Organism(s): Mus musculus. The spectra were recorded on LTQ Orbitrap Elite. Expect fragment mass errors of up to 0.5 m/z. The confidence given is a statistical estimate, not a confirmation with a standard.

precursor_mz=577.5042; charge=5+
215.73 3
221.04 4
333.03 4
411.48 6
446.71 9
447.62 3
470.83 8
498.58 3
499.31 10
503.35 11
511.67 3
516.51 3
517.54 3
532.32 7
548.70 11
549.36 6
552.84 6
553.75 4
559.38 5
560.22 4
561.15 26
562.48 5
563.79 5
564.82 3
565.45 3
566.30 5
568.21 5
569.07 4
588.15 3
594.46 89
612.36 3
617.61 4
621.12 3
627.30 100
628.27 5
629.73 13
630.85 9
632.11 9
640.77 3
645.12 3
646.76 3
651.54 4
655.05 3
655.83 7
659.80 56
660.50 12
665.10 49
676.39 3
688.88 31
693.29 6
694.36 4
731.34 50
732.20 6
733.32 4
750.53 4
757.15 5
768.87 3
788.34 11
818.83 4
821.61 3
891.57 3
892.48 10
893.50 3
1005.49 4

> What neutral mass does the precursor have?
With 1.00728 as the proton mass, (m/z − 1.00728) × 5 = 2882.485 Da.

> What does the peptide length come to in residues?
Its length is 26 residues.

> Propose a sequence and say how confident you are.
#1 TFNC(+57.02)GIGAALVVSKDQAEQVLHDVRR, 99%

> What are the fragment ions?
221.04 is a2, 446.71 is b9 2+, 503.35 is b10 2+, 561.15 is y14 3+, 594.46 is y15 3+, 627.30 is y16 3+, 665.10 is y17 3+, 688.88 is y18 3+, 693.29 is b6, 731.34 is y20 3+, 892.48 is b9, 893.50 is b9 isotope, 1005.49 is b10

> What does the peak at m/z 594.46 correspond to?
The ion observed at m/z 594.46 is y15 3+. It represents the last 15 residues (VSKDQAEQVLHDVRR), charge 3+.